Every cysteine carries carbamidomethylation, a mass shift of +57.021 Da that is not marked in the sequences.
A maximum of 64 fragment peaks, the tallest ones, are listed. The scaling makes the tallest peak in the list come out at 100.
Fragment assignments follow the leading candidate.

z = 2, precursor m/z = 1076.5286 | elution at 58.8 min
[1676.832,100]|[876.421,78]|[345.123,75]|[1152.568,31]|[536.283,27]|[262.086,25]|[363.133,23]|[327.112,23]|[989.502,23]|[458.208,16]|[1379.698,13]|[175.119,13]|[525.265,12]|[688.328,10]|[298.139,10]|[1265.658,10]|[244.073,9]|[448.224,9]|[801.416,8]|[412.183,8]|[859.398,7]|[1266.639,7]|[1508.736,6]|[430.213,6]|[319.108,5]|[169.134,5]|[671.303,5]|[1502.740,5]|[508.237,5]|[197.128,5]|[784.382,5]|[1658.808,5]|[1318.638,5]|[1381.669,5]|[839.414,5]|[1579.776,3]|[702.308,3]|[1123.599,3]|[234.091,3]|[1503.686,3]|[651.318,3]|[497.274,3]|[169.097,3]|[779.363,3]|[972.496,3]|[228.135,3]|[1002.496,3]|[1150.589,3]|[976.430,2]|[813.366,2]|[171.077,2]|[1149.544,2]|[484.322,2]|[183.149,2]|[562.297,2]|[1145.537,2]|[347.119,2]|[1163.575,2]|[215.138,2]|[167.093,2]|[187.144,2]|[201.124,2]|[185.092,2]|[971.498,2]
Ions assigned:
m/z 175.119: y1 +R
m/z 536.283: y4 +FVD
m/z 779.363: y7 +GAD
m/z 876.421: y8 +P
m/z 989.502: y9 +L
m/z 1152.568: y10 +Y
m/z 1265.658: y11 +L
m/z 1379.698: y12 +N
m/z 1508.736: y13 +E
m/z 1579.776: y14 +A
m/z 1676.832: y15 +P
m/z 262.086: b2 +CT
m/z 363.133: b3 +T
m/z 859.398: y8-NH3
m/z 971.498: y9-H2O
m/z 1658.808: y15-H2O
m/z 244.073: b2-H2O
m/z 345.123: b3-H2O
m/z 458.208: b4-H2O
m/z 1145.537: b10-H2O
m/z 234.091: a2
m/z 169.097: PA internal
m/z 187.144: TI-CO internal
m/z 197.128: TI-H2O internal
m/z 215.138: TI internal
m/z 228.135: NL internal
m/z 298.139: PAE internal
m/z 412.183: PAEN internal
m/z 525.265: PAENL internal
m/z 688.328: PAENLY internal
Sequences that fit:
* CTTIPAENLYLPGADFVDR [99%]
Modified residues: only the fixed ones; Precursor mass error: +5.6 ppm; Bond coverage: 13 of 18; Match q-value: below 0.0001; Measured neutral mass: 2151.043 Da

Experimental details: Peptides were generated by digestion with trypsin. Instrument: Q Exactive HF, HCD.